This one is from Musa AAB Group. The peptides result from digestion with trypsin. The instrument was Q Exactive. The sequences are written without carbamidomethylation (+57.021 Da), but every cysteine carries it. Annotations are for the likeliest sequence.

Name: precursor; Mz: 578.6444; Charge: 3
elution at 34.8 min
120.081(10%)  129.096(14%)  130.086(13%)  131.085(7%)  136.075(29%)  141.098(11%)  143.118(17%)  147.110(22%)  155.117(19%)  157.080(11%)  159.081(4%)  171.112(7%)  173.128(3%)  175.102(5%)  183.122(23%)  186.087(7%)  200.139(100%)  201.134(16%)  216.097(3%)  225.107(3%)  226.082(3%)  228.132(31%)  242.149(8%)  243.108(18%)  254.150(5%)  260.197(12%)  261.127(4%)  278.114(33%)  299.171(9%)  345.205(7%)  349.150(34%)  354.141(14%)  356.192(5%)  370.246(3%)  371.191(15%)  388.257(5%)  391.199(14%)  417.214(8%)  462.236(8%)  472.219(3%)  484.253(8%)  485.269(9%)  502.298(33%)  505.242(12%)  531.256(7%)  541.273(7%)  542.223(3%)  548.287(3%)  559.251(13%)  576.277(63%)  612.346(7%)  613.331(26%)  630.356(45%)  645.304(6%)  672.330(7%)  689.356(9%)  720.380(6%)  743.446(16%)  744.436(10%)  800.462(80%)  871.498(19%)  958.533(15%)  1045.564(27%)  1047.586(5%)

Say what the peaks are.
- 200.139: a2+
- 800.462: y7+
- 576.277: b5+
- 630.356: y5+
- 349.150: internal-YNA
- 278.114: internal-YN
- 502.298: y4+
- 228.132: b2+
- 136.075: imm. Y
- 1045.564: y10+
- 613.331: y5-NH3+
- 871.498: y8+
- 243.108: internal-QN
- 143.118: internal-GL-CO
- 743.446: y6+
- 958.533: y9+
- 391.199: b3+
- 559.251: b5-NH3+
- 130.086: y1-NH3+
- 505.242: b4+
- 260.197: y2+
- 299.171: internal-NAL
- 485.269: y4-NH3+
- 689.356: b6+
- 242.149: internal-LQ
- 462.236: internal-IYNA
- 484.253: internal-LQNQ
- 171.112: internal-GL
- 186.087: internal-NA
- 672.330: b6-NH3+
- 388.257: y3+
- 356.192: internal-LQN
- 370.246: y3-H2O+
- 216.097: internal-SAG

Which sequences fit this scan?
NIYNALSSAGLQNQIK - 99%

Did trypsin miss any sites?
Zero missed sites.